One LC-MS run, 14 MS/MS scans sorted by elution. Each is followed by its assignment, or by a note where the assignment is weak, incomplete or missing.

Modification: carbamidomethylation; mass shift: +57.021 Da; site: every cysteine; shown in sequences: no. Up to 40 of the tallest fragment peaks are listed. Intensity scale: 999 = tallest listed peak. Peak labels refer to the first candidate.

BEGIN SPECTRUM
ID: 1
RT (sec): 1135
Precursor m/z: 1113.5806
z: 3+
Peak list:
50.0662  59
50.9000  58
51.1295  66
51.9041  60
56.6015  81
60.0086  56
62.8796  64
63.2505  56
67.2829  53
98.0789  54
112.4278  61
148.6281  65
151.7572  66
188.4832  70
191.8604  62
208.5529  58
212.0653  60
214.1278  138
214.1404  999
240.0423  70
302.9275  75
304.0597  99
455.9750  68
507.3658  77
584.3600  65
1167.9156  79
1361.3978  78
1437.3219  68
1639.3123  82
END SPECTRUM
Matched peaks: no ion series assigned
Proposed peptides: not identified

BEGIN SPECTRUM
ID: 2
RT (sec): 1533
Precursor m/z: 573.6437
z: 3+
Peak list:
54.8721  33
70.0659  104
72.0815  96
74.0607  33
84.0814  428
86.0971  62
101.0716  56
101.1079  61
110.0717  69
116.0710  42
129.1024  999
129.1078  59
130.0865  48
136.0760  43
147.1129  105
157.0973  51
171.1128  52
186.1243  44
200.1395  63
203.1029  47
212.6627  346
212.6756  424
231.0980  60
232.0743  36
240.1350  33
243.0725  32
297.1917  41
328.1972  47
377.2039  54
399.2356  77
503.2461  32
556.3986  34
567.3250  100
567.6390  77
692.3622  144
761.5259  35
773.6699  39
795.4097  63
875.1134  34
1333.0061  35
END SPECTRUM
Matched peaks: no ion series assigned
Proposed peptides: no reliable match

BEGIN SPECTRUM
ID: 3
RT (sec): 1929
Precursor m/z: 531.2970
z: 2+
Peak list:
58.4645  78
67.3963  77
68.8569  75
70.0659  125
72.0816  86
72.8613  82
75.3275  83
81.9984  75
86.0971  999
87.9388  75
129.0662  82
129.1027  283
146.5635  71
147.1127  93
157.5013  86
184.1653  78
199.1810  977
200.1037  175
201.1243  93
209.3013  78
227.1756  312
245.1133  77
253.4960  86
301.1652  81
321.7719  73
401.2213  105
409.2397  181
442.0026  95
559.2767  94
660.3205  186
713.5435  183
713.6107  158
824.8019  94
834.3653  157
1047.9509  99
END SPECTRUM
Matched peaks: no ion series assigned
Proposed peptides: no reliable match

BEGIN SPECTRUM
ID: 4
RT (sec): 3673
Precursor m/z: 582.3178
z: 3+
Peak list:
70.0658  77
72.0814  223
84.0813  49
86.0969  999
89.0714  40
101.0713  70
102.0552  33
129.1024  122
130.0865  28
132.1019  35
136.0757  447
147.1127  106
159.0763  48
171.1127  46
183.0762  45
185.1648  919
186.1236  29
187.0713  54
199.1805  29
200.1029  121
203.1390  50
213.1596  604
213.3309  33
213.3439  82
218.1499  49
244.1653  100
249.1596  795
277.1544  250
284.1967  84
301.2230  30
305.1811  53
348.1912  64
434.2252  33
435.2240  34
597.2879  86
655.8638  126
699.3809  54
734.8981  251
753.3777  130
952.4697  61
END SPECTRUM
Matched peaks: no ion series assigned
Proposed peptides: unassigned

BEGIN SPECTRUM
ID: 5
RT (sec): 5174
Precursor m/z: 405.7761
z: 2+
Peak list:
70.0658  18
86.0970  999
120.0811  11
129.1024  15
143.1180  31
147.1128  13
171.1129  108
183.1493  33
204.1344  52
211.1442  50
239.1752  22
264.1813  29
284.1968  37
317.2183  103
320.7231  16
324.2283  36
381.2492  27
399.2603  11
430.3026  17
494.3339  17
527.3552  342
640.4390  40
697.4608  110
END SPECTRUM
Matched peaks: immonium P at 70.0658; immonium L/I at 86.0970; y1-H2O at 129.1024; a2 at 143.1180; y1 at 147.1128; b2 at 171.1129; internal LP-CO at 183.1493; y2 at 204.1344; internal LP at 211.1442; y5(2+) at 264.1813; b3 at 284.1968; y3 at 317.2183; y6(2+) at 320.7231; internal LPI at 324.2283; b4 at 381.2492; y4 at 430.3026; b5 at 494.3339; y5 at 527.3552; y6 at 640.4390; y7 at 697.4608
Proposed peptides: {"LGLPILGK": "98%"}
Mass error: +0.2 ppm; Order not shown by the fragments: none

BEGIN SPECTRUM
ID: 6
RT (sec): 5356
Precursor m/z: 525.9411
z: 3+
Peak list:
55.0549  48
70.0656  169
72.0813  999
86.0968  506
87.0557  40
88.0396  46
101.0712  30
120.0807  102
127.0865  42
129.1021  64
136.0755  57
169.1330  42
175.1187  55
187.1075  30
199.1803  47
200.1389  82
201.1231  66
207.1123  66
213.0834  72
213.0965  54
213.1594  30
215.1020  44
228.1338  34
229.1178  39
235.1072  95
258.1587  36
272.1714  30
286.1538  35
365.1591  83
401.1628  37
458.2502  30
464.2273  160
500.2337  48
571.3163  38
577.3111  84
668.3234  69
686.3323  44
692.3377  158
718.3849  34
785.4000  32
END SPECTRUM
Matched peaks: no ion series assigned
Proposed peptides: unidentified

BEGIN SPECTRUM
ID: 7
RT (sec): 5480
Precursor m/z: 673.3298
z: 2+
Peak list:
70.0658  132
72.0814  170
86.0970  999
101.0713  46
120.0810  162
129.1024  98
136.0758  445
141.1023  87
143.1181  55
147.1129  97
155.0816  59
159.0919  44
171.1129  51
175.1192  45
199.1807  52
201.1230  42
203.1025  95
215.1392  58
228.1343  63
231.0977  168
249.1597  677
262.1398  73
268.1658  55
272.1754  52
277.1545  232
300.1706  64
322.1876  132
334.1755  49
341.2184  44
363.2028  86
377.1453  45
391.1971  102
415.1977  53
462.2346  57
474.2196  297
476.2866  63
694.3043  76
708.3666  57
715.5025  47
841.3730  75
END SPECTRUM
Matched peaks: no ion series assigned
Proposed peptides: unknown

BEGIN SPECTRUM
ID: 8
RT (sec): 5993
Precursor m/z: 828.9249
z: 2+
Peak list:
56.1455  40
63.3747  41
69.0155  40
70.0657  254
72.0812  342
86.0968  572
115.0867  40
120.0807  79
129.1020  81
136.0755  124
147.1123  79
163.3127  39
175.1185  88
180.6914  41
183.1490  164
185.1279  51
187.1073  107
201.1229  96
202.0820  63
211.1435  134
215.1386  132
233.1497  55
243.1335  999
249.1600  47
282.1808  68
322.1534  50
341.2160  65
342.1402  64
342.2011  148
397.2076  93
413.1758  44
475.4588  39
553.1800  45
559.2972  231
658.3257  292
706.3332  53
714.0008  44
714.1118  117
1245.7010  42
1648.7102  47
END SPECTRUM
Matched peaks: no ion series assigned
Proposed peptides: unidentified

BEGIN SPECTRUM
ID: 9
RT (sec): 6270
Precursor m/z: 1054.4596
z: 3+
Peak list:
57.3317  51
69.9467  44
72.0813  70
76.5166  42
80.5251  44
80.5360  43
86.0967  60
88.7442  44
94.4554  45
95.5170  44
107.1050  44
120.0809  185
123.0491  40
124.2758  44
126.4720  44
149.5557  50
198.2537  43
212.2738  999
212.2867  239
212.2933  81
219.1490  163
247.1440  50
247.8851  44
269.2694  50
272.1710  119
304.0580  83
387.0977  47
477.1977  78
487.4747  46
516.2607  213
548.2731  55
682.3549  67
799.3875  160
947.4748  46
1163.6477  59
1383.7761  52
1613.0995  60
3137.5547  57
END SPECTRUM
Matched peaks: no ion series assigned
Proposed peptides: not identified

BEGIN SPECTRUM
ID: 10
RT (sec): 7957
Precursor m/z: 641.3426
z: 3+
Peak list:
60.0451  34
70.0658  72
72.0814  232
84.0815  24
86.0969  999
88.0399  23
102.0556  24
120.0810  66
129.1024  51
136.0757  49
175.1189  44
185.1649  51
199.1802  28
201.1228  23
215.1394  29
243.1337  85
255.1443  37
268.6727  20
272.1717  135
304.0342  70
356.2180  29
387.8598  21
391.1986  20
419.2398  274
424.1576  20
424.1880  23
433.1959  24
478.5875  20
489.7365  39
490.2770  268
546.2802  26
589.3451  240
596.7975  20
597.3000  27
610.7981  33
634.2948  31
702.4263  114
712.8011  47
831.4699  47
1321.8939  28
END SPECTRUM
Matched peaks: no ion series assigned
Proposed peptides: no peptide assigned

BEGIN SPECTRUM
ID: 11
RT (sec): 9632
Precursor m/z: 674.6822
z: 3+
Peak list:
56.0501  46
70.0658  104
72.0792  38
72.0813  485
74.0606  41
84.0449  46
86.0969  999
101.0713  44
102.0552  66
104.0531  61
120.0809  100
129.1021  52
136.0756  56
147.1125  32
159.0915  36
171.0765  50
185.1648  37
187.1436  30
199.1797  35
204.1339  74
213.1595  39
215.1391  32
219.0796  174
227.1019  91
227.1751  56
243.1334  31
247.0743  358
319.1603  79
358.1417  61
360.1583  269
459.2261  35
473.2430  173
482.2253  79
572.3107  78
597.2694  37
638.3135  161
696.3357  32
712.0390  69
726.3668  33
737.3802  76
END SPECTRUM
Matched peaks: no ion series assigned
Proposed peptides: unidentified

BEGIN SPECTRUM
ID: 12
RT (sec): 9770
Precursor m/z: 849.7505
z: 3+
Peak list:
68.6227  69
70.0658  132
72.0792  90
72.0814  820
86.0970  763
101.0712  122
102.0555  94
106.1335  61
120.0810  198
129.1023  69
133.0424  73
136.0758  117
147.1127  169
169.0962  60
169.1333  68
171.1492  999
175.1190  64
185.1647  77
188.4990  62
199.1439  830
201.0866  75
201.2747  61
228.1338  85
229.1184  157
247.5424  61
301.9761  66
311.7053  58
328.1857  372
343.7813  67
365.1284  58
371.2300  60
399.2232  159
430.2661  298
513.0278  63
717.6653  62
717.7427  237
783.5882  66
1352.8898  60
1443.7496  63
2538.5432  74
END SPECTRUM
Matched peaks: no ion series assigned
Proposed peptides: unidentified

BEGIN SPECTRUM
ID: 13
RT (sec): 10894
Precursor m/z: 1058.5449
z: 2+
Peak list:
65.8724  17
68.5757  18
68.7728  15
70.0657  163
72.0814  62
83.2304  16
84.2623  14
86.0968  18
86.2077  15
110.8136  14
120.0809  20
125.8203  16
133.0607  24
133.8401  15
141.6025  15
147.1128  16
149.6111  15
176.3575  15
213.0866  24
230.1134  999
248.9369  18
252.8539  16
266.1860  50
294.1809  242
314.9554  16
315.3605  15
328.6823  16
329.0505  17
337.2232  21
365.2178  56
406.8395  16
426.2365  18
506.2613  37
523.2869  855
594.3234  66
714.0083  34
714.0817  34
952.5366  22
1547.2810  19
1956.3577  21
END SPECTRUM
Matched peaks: no ion series assigned
Proposed peptides: not identified

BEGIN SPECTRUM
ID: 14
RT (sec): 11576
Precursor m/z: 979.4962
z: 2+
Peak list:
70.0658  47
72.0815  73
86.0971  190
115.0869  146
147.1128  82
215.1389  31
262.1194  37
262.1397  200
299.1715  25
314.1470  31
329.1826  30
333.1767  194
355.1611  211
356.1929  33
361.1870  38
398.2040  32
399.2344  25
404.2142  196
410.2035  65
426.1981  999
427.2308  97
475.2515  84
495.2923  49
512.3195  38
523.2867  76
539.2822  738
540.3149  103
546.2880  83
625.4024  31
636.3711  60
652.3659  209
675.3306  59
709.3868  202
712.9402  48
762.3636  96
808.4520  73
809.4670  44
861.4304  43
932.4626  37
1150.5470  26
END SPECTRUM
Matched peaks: no ion series assigned
Proposed peptides: unknown
Seems to contain ions of: LGANAILGVSMAVSEAAAADK [z=2] - y1 at 147.1128; y2 at 262.1397; y3 at 333.1767; b4 at 356.1929; y4 at 404.2142; b5 at 427.2308; y5 at 475.2515; b6 at 540.3149; y6 at 546.2880; y7 at 675.3306; y8 at 762.3636; y9 at 861.4304; y10 at 932.4626; y12 at 1150.5470

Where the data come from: The sample derives from Cryptococcus neoformans VNI. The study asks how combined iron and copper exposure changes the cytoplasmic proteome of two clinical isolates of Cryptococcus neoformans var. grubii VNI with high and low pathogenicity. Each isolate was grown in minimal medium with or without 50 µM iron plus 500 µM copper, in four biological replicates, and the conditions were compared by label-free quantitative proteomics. Protein digestion was performed with trypsin. Mass spectrometer: Q Exactive HF.